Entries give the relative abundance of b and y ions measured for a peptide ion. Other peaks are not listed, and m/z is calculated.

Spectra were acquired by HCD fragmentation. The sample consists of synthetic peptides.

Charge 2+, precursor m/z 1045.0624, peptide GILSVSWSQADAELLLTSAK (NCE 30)
147.113  14 "y1"; 171.113  43 "b2"; 218.150  12 "y2"; 284.197  41 "b3"; 305.182  39 "y3"
371.229  43 "b4"; 406.230  69 "y4"; 519.314  59 "y5"; 632.398  51 "y6"; 745.482  29 "y7"
945.562  35 "y9"; 1060.589  47 "y10"; 1131.626  75 "y11"; 1259.684  49 "y12"; 1346.716  100 "y13"
1532.796  41 "y14"; 1619.828  71 "y15"

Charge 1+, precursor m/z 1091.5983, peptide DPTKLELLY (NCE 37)
182.081  2 "y1"; 213.087  64 "b2"; 295.165  4 "y2"; 314.135  100 "b3"; 442.230  44 "b4"
537.292  70 "y4"; 555.314  78 "b5"; 650.376  3 "y5"; 684.356  55 "b6"; 778.471  4 "y6"
797.440  19 "b7"; 910.524  2 "b8"

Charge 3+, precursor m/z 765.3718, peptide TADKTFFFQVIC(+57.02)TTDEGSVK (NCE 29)
147.113  12 "y1"; 173.092  16 "b2"; 246.181  3 "y2"; 288.119  2 "b3"; 333.213  6 "y3"
390.235  15 "y4"; 406.203  5 "b7²⁺"; 416.214  6 "b4"; 479.737  9 "b8²⁺"; 498.719  12 "y9²⁺"
517.262  6 "b5"; 519.277  20 "y5"; 543.766  37 "b9²⁺"; 555.261  7 "y10²⁺"; 593.301  8 "b10²⁺"
634.304  15 "y6"; 664.330  9 "b6"; 735.352  28 "y7"; 811.398  33 "b7"; 836.400  53 "y8"
888.419  3 "b15²⁺"; 958.467  25 "b8"; 996.430  100 "y9"; 1086.526  33 "b9"; 1109.514  52 "y10"
1185.594  17 "b10"; 1208.583  18 "y11"; 1298.678  4 "b11"; 1336.641  3 "y12"

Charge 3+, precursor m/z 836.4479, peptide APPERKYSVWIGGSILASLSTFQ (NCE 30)
147.076  100 "y1"; 169.097  11 "b2"; 266.150  4 "b3"; 294.145  87 "y2"; 395.193  9 "y3"
482.225  7 "y4"; 514.780  2 "b9²⁺"; 551.294  2 "b5"; 595.309  3 "y5"; 607.819  3 "b10²⁺"
664.362  9 "b11²⁺"; 679.389  2 "b6"; 692.872  3 "b12²⁺"; 721.383  3 "b13²⁺"; 764.899  18 "b14²⁺"
821.441  49 "b15²⁺"; 842.452  8 "b7"; 877.983  39 "b16²⁺"; 913.502  32 "b17²⁺"; 929.484  2 "b8"
957.018  34 "b18²⁺"; 1013.560  12 "b19²⁺"; 1028.552  5 "b9"; 1057.076  6 "y19²⁺"; 1107.599  7 "b21²⁺"
1181.134  5 "b22²⁺"; 1214.632  5 "b10"; 1327.716  6 "b11"

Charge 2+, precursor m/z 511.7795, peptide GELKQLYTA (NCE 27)
187.071  25 "b2"; 191.103  100 "y2"; 300.155  6 "b3"; 335.200  4 "b6²⁺"; 354.166  9 "y3"
416.732  5 "b7²⁺"; 418.747  2 "y7²⁺"; 428.250  4 "b4"; 467.250  38 "y4"; 556.309  11 "b5"
669.393  72 "b6"; 723.404  17 "y6"; 832.456  92 "b7"; 836.488  17 "y7"; 933.504  10 "b8"